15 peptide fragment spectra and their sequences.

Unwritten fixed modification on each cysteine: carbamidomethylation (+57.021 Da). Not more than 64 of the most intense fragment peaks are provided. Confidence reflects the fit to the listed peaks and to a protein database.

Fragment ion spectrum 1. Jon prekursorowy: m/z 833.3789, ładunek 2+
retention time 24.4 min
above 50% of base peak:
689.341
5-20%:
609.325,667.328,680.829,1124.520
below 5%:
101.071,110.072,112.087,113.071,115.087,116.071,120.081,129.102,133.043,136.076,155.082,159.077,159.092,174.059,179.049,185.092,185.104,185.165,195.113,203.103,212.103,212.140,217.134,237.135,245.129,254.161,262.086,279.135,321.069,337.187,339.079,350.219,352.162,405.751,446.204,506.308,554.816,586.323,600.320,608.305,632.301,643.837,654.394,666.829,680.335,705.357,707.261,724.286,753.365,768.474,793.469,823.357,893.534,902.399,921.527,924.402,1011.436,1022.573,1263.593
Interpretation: [Acetyl]-MDPRLSTVRQTCC [99%]
Molecular formula: C65H112N22O23S3
Source protein: Lysosomal-associated transmembrane protein 5 (LAPTM5, Q13571)
Protein positions: 1-13
Residues the ladder does not order: P3-R4, R9-T11
Annotation:
101.071 → Imm-Q
112.087 → Imm-R-NH3
133.043 → Imm-C(cam)
174.059 → b1
179.049 → y1
254.161 → internal PR
262.086 → internal TC
321.069 → y2-H2O
339.079 → y2
632.301 → y10-NH3 2+
654.394 → internal PRLSTV
680.335 → y11-H2O 2+
680.829 → y11-NH3 2+
689.341 → y11 2+
707.261 → y5-NH3
724.286 → y5
823.357 → y6
924.402 → y7
1011.436 → y8
1124.520 → y9
1263.593 → y10-NH3

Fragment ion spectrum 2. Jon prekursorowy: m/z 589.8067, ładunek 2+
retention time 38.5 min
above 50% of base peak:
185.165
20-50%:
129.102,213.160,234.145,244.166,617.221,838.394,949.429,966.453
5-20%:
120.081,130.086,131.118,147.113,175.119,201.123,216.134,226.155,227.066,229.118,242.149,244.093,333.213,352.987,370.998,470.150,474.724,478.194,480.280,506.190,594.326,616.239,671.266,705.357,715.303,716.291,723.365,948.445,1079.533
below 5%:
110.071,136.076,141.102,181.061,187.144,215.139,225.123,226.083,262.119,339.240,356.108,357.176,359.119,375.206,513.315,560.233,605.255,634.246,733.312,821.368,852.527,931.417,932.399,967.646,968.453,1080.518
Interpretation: VLQDENFVSK [99%]
Molecular formula: C52H83N13O18
Source protein: Spermatogenesis-associated protein 24 (SPATA24, Q86W54)
Protein positions: 41-50
Residues the ladder does not order: none
Annotation:
120.081 → Imm-F
129.102 → y1-H2O
130.086 → y1-NH3
147.113 → y1
185.165 → a2
213.160 → b2
216.134 → y2-H2O
234.145 → y2
242.149 → internal LQ
244.093 → internal QD
262.119 → internal NF
333.213 → y3
357.176 → internal LQD
359.119 → internal DEN
474.724 → y8-H2O 2+
480.280 → y4
506.190 → internal DENF
594.326 → y5
705.357 → y6-H2O
723.365 → y6
821.368 → y7-NH3
838.394 → y7
948.445 → y8-H2O
949.429 → y8-NH3
966.453 → y8
1079.533 → y9

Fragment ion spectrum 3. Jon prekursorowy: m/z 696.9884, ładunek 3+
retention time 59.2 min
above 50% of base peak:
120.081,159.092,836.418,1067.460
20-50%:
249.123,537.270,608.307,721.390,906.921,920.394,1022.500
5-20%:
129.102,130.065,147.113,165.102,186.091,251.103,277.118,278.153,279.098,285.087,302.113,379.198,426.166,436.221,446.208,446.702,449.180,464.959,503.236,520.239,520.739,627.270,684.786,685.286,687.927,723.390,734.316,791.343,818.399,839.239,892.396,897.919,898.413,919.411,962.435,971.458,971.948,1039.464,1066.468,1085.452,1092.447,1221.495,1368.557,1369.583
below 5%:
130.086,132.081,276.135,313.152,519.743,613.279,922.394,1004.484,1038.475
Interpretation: FQ[Deamidated]GDREWFWDLATGTMK [99%]
Molecular formula: C96H133N23O28S
Source protein: Hemopexin (HPX, P02790)
Protein positions: 162-178
Residues the ladder does not order: G3-E6
Annotation:
120.081 → Imm-F
129.102 → y1-H2O
130.086 → y1-NH3
147.113 → y1
159.092 → Imm-W
249.123 → a2
277.118 → b2
278.153 → y2
302.113 → internal WD
379.198 → y3
436.221 → y4
449.180 → internal FWD
503.236 → y9-NH3 2+
520.239 → y5-NH3
537.270 → y5
608.307 → y6
627.270 → b9 2+
684.786 → b10 2+
685.286 → b10 2+ M+1
721.390 → y7
734.316 → b6
818.399 → y8-H2O
836.418 → y8
892.396 → a7
897.919 → y15-H2O 2+
898.413 → y15-NH3 2+
906.921 → y15 2+
920.394 → b7
962.435 → y16-H2O 2+
971.458 → y16 2+
1004.484 → y9-H2O
1022.500 → y9
1039.464 → a8
1067.460 → b8
1368.557 → b10

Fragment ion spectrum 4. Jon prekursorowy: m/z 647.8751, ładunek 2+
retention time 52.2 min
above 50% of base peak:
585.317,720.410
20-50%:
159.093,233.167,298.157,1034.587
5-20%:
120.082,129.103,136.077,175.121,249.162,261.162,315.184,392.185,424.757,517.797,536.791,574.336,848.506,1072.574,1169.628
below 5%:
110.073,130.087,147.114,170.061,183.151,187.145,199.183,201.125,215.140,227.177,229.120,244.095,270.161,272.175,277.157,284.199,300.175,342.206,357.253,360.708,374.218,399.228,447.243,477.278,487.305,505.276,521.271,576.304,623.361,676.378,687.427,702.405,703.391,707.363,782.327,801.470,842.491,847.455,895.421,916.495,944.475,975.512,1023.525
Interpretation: FIWKPTVFTR [99%]
Molecular formula: C65H95N15O13
Source protein: Chymotrypsin-like elastase family member 3A (CELA3A, P09093)
Protein positions: 246-255
Residues the ladder does not order: T6-T9
Annotation:
120.082 → Imm-F
159.093 → Imm-W
175.121 → y1
201.125 → internal TV
233.167 → a2
261.162 → b2
300.175 → internal IW
315.184 → internal WK
360.708 → y6 2+
424.757 → y7 2+
447.243 → b3
505.276 → y4-NH3
517.797 → y8 2+
574.336 → y9 2+
623.361 → y5
702.405 → y6-H2O
720.410 → y6
848.506 → y7
1034.587 → y8

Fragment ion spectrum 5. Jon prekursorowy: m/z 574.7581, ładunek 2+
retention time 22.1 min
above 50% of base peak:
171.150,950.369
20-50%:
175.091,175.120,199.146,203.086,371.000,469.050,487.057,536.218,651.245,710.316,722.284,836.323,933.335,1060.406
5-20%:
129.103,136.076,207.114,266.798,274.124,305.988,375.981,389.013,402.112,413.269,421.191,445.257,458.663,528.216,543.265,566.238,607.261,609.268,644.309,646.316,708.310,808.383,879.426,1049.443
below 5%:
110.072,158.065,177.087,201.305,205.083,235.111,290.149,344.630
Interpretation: VVNNADDMDR [99%]
Molecular formula: C44H73N15O19S
Source protein: Kinesin-like protein KIF3A (KIF3A, Q9Y496)
Protein positions: 188-197
Residues the ladder does not order: none
Annotation:
171.150 → a2
175.120 → y1
199.146 → b2
290.149 → y2
421.191 → y3
536.218 → y4
566.238 → p-NH3 2+
651.245 → y5
710.316 → b7-H2O
722.284 → y6
836.323 → y7
933.335 → y8-NH3
950.369 → y8
1049.443 → y9

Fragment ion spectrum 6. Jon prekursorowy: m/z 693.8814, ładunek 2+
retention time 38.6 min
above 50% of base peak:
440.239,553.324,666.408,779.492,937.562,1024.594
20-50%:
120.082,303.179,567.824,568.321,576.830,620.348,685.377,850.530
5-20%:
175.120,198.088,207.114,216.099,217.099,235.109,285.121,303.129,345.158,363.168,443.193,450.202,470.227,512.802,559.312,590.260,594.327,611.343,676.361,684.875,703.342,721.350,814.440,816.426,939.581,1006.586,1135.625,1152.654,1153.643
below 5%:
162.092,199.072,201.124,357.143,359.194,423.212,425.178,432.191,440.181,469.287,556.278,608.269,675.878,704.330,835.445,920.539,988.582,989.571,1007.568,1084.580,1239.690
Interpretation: FSQSSALILHQR [99%]
Molecular formula: C61H99N19O18
Source protein: Zinc finger protein 396 (ZNF396, Q96N95)
Protein positions: 260-271
Residues the ladder does not order: none
Annotation:
120.082 → Imm-F
175.120 → y1
198.088 → internal SQ-H2O
207.114 → a2
216.099 → internal SQ
217.099 → b2-H2O
235.109 → b2
285.121 → internal SQS-H2O
303.129 → internal SQS
303.179 → y2
345.158 → b3-H2O
359.194 → internal SSAL
363.168 → b3
423.212 → y3-NH3
432.191 → b4-H2O
440.239 → y3
450.202 → b4
469.287 → y8 2+
512.802 → y9 2+
553.324 → y4
567.824 → y10-H2O 2+
568.321 → y10-NH3 2+
576.830 → y10 2+
590.260 → b6-H2O
608.269 → b6
611.343 → y11-H2O 2+
620.348 → y11 2+
666.408 → y5
684.875 → p-H2O 2+
685.377 → p-H2O 2+ M+1
703.342 → b7-H2O
704.330 → b7-NH3
721.350 → b7
779.492 → y6
816.426 → b8-H2O
850.530 → y7
920.539 → y8-NH3
937.562 → y8
1006.586 → y9-H2O
1007.568 → y9-NH3
1024.594 → y9
1084.580 → b10
1135.625 → y10-NH3
1152.654 → y10
1239.690 → y11

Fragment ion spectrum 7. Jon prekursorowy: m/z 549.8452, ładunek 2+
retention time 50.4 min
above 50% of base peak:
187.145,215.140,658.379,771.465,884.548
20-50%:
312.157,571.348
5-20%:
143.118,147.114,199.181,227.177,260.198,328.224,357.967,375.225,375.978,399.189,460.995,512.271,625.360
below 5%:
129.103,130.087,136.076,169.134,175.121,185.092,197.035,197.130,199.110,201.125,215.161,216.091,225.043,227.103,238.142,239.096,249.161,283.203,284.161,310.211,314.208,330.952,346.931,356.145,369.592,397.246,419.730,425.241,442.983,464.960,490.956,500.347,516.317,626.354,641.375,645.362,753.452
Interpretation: TLILSPVDIK [99%]
Molecular formula: C51H91N11O15
Source protein: 40S small subunit processome assembly factor 1 (FSAF1, Q8NDD1)
Protein positions: 275-284
Residues the ladder does not order: T1-L2, P6-V7
Annotation:
129.103 → y1-H2O
130.087 → y1-NH3
147.114 → y1
185.092 → internal SP
187.145 → a2
197.130 → b2-H2O
199.181 → internal LI-CO
201.125 → internal LS
215.140 → b2
227.177 → internal LI
260.198 → y2
284.161 → internal SPV
310.211 → b3-H2O
312.157 → internal PVD
314.208 → internal ILS
328.224 → b3
375.225 → y3
397.246 → internal LSPV
399.189 → internal SPVD
425.241 → internal PVDI
571.348 → y5
658.379 → y6
753.452 → y7-H2O
771.465 → y7
884.548 → y8

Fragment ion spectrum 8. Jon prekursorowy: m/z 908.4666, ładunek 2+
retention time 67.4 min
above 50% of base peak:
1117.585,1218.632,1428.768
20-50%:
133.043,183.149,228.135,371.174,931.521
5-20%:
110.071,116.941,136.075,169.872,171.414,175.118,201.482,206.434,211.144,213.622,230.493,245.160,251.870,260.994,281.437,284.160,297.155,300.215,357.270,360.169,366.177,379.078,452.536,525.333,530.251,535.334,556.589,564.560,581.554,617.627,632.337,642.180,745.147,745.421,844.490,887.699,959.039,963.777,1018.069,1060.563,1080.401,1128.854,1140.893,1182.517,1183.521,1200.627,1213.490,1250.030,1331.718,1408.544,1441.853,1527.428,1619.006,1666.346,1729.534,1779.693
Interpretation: GGICPITGESVLSAEAVR [99%]
Molecular formula: C76H130N22O27S
Source protein: Glutaminase liver isoform, mitochondrial (GLS2, Q9UI32)
Protein positions: 370-387
Residues the ladder does not order: G1-I3, S13-V17
Annotation:
133.043 → Imm-C(cam)
175.118 → y1
183.149 → internal PI-CO
211.144 → internal PI
228.135 → b3
371.174 → internal ICP
632.337 → y6
745.421 → y7
844.490 → y8
931.521 → y9
1060.563 → y10
1117.585 → y11
1200.627 → y12-H2O
1218.632 → y12
1331.718 → y13
1428.768 → y14

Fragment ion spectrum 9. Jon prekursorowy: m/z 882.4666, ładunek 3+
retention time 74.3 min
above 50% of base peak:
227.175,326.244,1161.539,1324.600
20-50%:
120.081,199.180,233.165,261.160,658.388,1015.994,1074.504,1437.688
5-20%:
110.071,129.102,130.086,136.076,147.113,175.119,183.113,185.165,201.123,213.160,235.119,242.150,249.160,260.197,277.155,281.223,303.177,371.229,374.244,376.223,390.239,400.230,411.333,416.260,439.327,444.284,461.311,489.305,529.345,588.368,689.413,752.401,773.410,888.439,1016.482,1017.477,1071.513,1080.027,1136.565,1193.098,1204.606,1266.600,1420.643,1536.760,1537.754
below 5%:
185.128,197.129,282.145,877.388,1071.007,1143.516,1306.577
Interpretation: AQGNDRLKLLVLYSGEDDELLQR [98%]
Molecular formula: C114H189N33O39
Source protein: Protein unc-45 homolog A (UNC45A, Q9H3U1)
Protein positions: 814-836
Residues the ladder does not order: A1-L10
Annotation:
136.076 → Imm-Y
175.119 → y1
303.177 → y2
326.244 → internal LLV
376.223 → internal VLY
416.260 → y3
439.327 → internal LLVL
489.305 → internal LVLY
529.345 → y4
658.388 → y5
773.410 → y6
888.439 → y7
1017.477 → y8
1074.504 → y9
1143.516 → y10-H2O
1161.539 → y10
1306.577 → y11-H2O
1324.600 → y11
1420.643 → y12-NH3
1437.688 → y12
1536.760 → y13
1537.754 → y13 M+1

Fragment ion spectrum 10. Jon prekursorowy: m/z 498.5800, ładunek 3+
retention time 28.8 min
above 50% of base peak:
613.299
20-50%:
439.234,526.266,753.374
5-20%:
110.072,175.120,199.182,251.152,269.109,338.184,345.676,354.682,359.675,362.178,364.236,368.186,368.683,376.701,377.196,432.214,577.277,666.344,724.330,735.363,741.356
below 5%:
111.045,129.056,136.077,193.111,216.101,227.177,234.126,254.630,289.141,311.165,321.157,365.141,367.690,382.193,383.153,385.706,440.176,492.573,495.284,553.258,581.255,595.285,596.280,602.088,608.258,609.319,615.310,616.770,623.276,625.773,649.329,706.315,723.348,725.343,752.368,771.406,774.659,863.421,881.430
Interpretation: ILHMNGSQSSTYR [99%]
Molecular formula: C62H100N20O21S
Source protein: Zinc finger protein 396 (ZNF396, Q96N95)
Protein positions: 217-229
Residues the ladder does not order: none
Annotation:
110.072 → Imm-H
136.077 → Imm-Y
175.120 → y1
199.182 → a2
216.101 → internal SQ
227.177 → b2
251.152 → internal LH
254.630 → y4-H2O 2+
269.109 → internal HM
321.157 → y2-NH3
338.184 → y2
362.178 → y6-H2O 2+
364.236 → b3
368.186 → b7-H2O 2+
368.683 → b7-NH3 2+
377.196 → b7 2+
382.193 → internal LHM
383.153 → internal HMN
432.214 → b8-H2O 2+
439.234 → y3
440.176 → internal HMNG
492.573 → p-H2O 3+
495.284 → b4
526.266 → y4
595.285 → y5-H2O
596.280 → y5-NH3
609.319 → b5
613.299 → y5
625.773 → y11-NH3 2+
649.329 → b6-NH3
666.344 → b6
723.348 → y6-H2O
724.330 → y6-NH3
735.363 → b7-H2O
741.356 → y6
753.374 → b7
863.421 → b8-H2O
881.430 → b8

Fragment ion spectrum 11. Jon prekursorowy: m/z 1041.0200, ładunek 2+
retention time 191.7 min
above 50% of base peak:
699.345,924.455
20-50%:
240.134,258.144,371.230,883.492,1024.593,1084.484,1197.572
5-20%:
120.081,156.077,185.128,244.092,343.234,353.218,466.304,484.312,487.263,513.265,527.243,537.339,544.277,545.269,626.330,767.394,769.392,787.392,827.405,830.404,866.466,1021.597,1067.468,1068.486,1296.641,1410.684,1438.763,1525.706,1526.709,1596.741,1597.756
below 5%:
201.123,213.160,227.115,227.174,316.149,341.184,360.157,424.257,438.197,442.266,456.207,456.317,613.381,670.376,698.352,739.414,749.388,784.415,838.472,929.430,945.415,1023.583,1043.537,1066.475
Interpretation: GTVLLADNVICPGAPDFLAH as its M+1 isotope [90%]
Molecular formula: C93H146N24O28S
Source protein: Catechol O-methyltransferase (COMT, P21964)
Protein positions: 213-232
Residues the ladder does not order: G1-V3, G13-A14, P15-D16, F17-L18
Annotation:
120.081 → Imm-F
156.077 → y1
185.128 → internal LA
201.123 → internal TV
213.160 → internal VL
227.115 → y2
227.174 → internal LL
240.134 → b3-H2O
258.144 → b3
343.234 → a4
353.218 → b4-H2O
360.157 → internal PDF
371.230 → b4
438.197 → internal PGAPD
456.317 → a5
466.304 → b5-H2O
484.312 → b5
487.263 → y4
537.339 → b6-H2O
544.277 → internal PDFLA
670.376 → b7
699.345 → y6
767.394 → b8-NH3
784.415 → b8
827.405 → y8
866.466 → b9-NH3
883.492 → b9
924.455 → y9
1066.475 → y10-H2O
1084.484 → y10
1197.572 → y11
1296.641 → y12
1410.684 → y13
1525.706 → y14
1526.709 → y14 M+1
1596.741 → y15
1597.756 → y15 M+1

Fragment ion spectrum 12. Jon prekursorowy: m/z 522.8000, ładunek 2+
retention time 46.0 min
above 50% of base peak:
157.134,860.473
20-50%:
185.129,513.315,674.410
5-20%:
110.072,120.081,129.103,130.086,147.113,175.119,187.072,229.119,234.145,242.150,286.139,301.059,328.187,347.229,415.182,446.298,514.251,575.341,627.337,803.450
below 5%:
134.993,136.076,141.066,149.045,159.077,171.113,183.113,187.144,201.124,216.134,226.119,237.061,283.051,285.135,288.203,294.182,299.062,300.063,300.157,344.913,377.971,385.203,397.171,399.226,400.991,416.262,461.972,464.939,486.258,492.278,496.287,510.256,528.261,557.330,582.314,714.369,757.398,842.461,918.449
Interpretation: ALGEVEVLSK [99%]
Molecular formula: C46H81N11O16
Source protein: Spermatogenesis-associated protein 24 (SPATA24, Q86W54)
Protein positions: 84-93
Residues the ladder does not order: A1-L2
Annotation:
129.103 → y1-H2O
130.086 → y1-NH3
147.113 → y1
157.134 → a2
159.077 → internal GE-CO
171.113 → internal LG
183.113 → internal LS-H2O
185.129 → b2
187.072 → internal GE
201.124 → internal LS
216.134 → y2-H2O
229.119 → internal EV
234.145 → y2
242.150 → b3
286.139 → internal GEV
300.157 → internal LGE
328.187 → internal VEV
347.229 → y3
399.226 → internal LGEV
415.182 → internal GEVE
446.298 → y4
557.330 → y5-H2O
575.341 → y5
674.410 → y6
803.450 → y7
842.461 → y8-H2O
860.473 → y8

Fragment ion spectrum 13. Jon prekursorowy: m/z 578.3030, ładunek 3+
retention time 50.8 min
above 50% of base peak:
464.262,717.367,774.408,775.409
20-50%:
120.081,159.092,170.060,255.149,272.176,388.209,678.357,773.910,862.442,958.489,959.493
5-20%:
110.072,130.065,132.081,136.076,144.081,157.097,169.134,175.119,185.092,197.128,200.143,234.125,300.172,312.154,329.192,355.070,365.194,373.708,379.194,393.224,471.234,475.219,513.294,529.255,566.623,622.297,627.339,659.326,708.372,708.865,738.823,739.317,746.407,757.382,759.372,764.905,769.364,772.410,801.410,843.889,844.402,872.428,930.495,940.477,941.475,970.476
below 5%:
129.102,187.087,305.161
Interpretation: [Acetyl]-RWKNFPSPVDAAFR [98%]
Molecular formula: C81H117N23O20
Source protein: Hemopexin (HPX, P02790)
Protein positions: 89-102
Residues the ladder does not order: R1-K3, V9-D10, A12-F13
Annotation:
120.081 → Imm-F
157.097 → internal PS-CO
159.092 → Imm-W
169.134 → internal PV-CO
175.119 → y1
185.092 → internal PS
197.128 → internal PV
305.161 → y2-NH3
312.154 → internal PVD
379.194 → b5-NH3 2+
388.209 → y7 2+
393.224 → y3
464.262 → y4
471.234 → b7-NH3 2+
513.294 → b3
627.339 → b4
678.357 → y6
746.407 → a5
757.382 → b5-NH3
774.408 → b5
775.409 → y7
862.442 → y8
930.495 → a7
940.477 → b7-H2O
958.489 → b7
959.493 → y9

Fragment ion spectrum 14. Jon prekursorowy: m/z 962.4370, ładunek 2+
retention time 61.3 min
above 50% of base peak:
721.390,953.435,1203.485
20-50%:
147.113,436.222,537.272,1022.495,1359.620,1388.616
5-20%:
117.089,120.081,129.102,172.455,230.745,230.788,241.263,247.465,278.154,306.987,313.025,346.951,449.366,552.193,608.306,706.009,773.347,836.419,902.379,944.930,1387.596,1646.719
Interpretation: [Gln->pyro-Glu]-QGDREWFWDLATGTMK [99%]
Molecular formula: C87H122N22O26S
Source protein: Hemopexin (HPX, P02790)
Protein positions: 163-178
Residues the ladder does not order: Q1-F7
Annotation:
120.081 → Imm-F
129.102 → y1-H2O
147.113 → y1
278.154 → y2
436.222 → y4
537.272 → y5
608.306 → y6
721.390 → y7
773.347 → b13 2+
836.419 → y8
902.379 → b7
953.435 → p-H2O 2+
1022.495 → y9
1203.485 → b9
1359.620 → a11
1387.596 → b11
1646.719 → b14

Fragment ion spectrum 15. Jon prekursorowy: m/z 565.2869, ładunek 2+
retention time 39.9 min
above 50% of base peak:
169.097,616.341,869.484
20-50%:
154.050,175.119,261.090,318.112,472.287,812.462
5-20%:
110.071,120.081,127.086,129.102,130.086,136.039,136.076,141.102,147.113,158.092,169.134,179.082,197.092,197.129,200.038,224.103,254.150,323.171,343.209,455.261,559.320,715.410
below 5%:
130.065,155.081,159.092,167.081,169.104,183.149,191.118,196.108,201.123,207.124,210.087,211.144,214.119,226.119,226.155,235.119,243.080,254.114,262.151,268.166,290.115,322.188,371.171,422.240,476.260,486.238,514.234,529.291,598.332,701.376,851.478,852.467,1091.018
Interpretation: [Acetyl]-SMGPVGSPLSR [99%]
Molecular formula: C47H80N14O16S
Source protein: Phosphoenolpyruvate carboxykinase [GTP], mitochondrial (PCK2, Q16822)
Protein positions: 163-173
Residues the ladder does not order: S1-M2, P8-L9
Annotation:
127.086 → internal GP-CO
155.081 → internal GP
158.092 → y1-NH3
169.134 → internal PV-CO
175.119 → y1
183.149 → internal PL-CO
197.129 → internal PV
201.123 → internal LS
211.144 → internal PL
243.080 → b2-H2O
254.150 → internal GPV
261.090 → b2
262.151 → y2
290.115 → a3
318.112 → b3
455.261 → y4-NH3
472.287 → y4
486.238 → a5
514.234 → b5
559.320 → y5
598.332 → y6-H2O
616.341 → y6
715.410 → y7
812.462 → y8
851.478 → y9-H2O
869.484 → y9

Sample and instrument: The sample was obtained from Homo sapiens. Fragmentation = HCD.